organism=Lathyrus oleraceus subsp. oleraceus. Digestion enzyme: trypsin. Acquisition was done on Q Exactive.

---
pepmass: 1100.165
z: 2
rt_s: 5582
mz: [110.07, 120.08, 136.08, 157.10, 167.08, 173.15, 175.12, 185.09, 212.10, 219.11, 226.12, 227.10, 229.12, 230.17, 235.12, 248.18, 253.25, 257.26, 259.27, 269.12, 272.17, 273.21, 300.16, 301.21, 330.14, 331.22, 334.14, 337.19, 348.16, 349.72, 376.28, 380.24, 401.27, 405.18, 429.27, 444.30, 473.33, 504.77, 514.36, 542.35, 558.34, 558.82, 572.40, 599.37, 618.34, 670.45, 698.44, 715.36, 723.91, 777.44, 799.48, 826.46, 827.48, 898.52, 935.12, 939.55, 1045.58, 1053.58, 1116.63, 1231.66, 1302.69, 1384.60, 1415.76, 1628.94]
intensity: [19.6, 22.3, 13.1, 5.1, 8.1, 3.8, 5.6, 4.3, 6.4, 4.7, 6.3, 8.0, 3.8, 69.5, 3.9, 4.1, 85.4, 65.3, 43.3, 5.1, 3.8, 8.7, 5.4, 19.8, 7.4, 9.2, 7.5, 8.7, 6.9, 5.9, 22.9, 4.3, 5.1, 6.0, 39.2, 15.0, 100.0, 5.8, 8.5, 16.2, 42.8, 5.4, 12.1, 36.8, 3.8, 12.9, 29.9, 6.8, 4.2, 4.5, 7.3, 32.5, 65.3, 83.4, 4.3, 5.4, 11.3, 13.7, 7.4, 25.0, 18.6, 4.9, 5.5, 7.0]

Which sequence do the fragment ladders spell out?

Precursor neutral mass is 2198.315 Da (m/z 1100.165, charge state 2+).

y-ion series, C-terminus onward, starting at 19.018 (water plus a proton):
y1 376.28: +357.26 = K(+229.16)
y2 473.33: +97.05 = P
y3 572.40: +99.07 = V
The gap from the last y ion to the whole peptide (MH+) is 1626.92, which corresponds to a stretch that the mass alone does not identify

b fragments, read from the N-terminus, starting with one proton (1.007):
b1 301.21: +300.20 = A with the terminal +229.16
b2 429.27: +128.06 = Q
b3 542.35: +113.08 = L/I
b4 599.37: +57.02 = G
b5 698.44: +99.07 = V
b6 827.48: +129.04 = E
b7 898.52: +71.04 = A
b8 1045.58: +147.06 = F
b9 1116.63: +71.05 = A
b10 1231.66: +115.03 = D
b11 1302.69: +71.03 = A
b12 1415.76: +113.07 = L/I

The complement of y 572.40 lies 212.17 from b 1415.76: a gap that could be L/I + V

These singly charged ions give only part of the sequence: (+229.16)-AQLGVEAFADAL(212.17 Da)VPK(+229.16). Leu and Ile weigh the same, so both are written L.

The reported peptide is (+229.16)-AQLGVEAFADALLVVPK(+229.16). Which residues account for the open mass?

212.17 Da is LV, whose residues add up to 212.152.
Whole peptide: calculated 2198.308 Da, measured 2198.315.

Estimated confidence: confident
Matched peaks:
376.28	y1
473.33	y2
572.40	y3
301.21	b1
429.27	b2
542.35	b3
599.37	b4
698.44	b5
827.48	b6
898.52	b7
1045.58	b8
1116.63	b9
1231.66	b10
1302.69	b11
1415.76	b12
273.21	a1
401.27	a2
514.36	a3
670.45	a5
799.48	a6
157.10	internal-GV
219.11	internal-AF
229.12	internal-VE
300.16	internal-VEA
330.14	internal-EAF-18
334.14	internal-FAD
348.16	internal-EAF
405.18	internal-AFAD
120.08	immonium F
230.17	intact tag